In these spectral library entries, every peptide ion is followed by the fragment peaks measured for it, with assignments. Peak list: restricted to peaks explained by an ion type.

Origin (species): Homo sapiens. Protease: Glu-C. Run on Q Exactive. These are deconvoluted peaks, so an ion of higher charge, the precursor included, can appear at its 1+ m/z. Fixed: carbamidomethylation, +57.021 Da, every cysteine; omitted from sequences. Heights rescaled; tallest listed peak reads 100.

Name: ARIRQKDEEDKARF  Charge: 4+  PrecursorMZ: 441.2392
211.119 7 b(2)-NH3+
228.145 3 b(2)+
249.169 2 b(4)++
313.197 2 b(5)++
322.187 4 y(2)+
393.224 51 y(3)+
425.753 3 b(7)-H2O++
490.276 4 b(8)-H2O++
504.292 12 y(4)-NH3+
521.319 22 y(4)+
619.322 3 y(5)-NH3+
636.346 26 y(5)+
747.376 6 y(6)-H2O+
753.482 3 b(6)+
851.487 7 b(7)-NH3+
868.510 40 b(7)+
876.420 4 y(7)-H2O+
894.428 2 y(7)+
969.558 6 a(8)+
980.531 5 b(8)-NH3+
997.554 17 b(8)+
1098.600 22 a(9)+
1109.573 5 b(9)-NH3+
1126.595 34 b(9)+
1223.607 9 b(10)-H2O+
1241.622 38 b(10)+
1351.703 3 b(11)-H2O+
1369.715 3 b(11)+
1534.797 3 y(12)+
1579.828 3 b(13)-NH3+
1596.846 18 b(13)+
1761.933 100 precursor+
Chance of being right: 99%

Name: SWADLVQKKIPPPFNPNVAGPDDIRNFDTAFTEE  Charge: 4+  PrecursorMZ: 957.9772
274.118 9 b(2)+
277.103 10 y(2)+
311.171 3 PNV internal
360.140 3 y(3)-H2O+
378.149 16 y(3)+
460.182 5 b(4)+
525.218 8 y(4)+
553.276 7 PPPFN internal
555.253 4 b(5)-H2O+
573.265 6 b(5)+
672.333 5 b(6)+
800.394 4 b(7)+
1056.578 7 b(9)+
1151.247 3 b(31)+++
1169.669 63 b(10)+
1266.720 4 b(11)+
1273.577 7 y(23)-NH3++
1363.771 3 b(12)+
1607.889 7 b(14)+
1704.906 4 b(15)-NH3+
1721.932 44 b(15)+
1933.031 22 b(17)+
2004.093 5 a(18)+
2032.097 23 b(18)+
2103.132 26 b(19)+
2160.152 9 b(20)+
2487.264 16 b(23)+
3017.540 3 b(27)+
3132.584 26 b(28)+
3215.615 22 b(29)-H2O+
3233.628 34 b(29)+
3276.667 10 a(30)+
3286.652 26 b(30)-H2O+
3304.672 100 b(30)+
3534.771 26 b(32)-H2O+
Chance of being right: 99%